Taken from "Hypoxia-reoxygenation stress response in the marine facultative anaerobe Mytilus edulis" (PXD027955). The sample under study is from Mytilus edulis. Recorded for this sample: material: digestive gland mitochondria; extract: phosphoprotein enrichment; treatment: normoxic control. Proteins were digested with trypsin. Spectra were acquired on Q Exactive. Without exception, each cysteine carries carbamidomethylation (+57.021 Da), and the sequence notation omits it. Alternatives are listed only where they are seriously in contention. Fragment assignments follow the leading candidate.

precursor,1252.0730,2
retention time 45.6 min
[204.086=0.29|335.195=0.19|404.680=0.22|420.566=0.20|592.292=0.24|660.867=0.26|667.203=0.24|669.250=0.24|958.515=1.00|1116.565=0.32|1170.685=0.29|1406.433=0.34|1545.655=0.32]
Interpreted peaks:
335.195: y3 +TSK
592.292: y5 +QE
958.515: y9
1545.655: b14
Proposed peptides: {"TNEDSPEKDGQQSEPIGVQETSK": "60%"}